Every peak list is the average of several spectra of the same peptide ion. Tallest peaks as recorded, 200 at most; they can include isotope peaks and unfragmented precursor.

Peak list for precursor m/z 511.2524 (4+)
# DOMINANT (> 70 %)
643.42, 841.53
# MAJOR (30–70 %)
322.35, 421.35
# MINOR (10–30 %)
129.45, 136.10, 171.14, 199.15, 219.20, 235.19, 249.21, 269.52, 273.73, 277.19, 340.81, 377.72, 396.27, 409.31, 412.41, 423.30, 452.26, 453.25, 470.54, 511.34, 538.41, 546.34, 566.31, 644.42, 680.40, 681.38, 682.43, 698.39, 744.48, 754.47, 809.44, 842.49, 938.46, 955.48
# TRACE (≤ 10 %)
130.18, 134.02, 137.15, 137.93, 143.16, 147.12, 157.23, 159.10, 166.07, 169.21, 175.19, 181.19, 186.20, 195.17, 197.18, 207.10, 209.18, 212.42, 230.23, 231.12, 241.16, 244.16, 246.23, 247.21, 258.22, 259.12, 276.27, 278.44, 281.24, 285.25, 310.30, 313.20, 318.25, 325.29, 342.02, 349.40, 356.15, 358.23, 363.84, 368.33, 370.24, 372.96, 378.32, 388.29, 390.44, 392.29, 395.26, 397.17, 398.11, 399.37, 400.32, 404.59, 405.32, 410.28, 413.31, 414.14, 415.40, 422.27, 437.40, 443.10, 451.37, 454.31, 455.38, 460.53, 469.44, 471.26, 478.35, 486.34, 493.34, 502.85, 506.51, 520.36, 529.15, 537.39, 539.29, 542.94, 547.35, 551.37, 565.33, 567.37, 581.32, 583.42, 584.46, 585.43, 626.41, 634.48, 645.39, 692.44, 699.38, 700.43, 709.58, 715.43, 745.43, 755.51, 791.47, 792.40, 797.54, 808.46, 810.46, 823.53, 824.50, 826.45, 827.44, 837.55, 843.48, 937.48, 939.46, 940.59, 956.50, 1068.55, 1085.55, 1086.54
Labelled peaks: Y immonium at 136.10; y1 at 175.19; y2 at 246.23; b2-H2O at 258.22; y4++ at 273.73; b2 at 276.27; y5++ at 322.35; y6++ at 372.96; b3-NH3 at 396.27; b3-NH3 isotope at 397.17; y3 at 409.31; y3 isotope at 410.28; y7++ at 421.35; b4-H2O at 452.26; b4-NH3 at 453.25; b4-NH3 isotope at 454.31; b8-H2O++ at 469.44; y4 at 546.34; y4 isotope at 547.35; b5-NH3 at 566.31; b5-NH3 isotope at 567.37; b5 at 583.42; b5 isotope at 584.46; y5 at 643.42; y5 isotope at 644.42; b6-H2O at 680.40; b6-NH3 at 681.38; b6-NH3 isotope at 682.43; b6 at 698.39; b6 isotope at 699.38; y6 at 744.48; y6 isotope at 745.43; b7-NH3 at 809.44; b7-NH3 isotope at 810.46; y7-H2O at 823.53; b7 at 826.45; b7 isotope at 827.44; y7 at 841.53; y7 isotope at 842.49; y8 at 940.59; b8 at 955.48; b8 isotope at 956.50
Suggested sequence: QFHGLDQEFVPTPHYAR
Est. probability: 99%
Lower-ranked matches: n/a
Modified residues: none
Molecular formula: C94H132N26O26
Backbone bonds with an ion: 13 of 16
Order not fixed by the main ion series: Q1-F2, H3-L5

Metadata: The material is from Zea mays. The fragmentation method was HCD. Expect fragment mass errors of up to 0.5 m/z.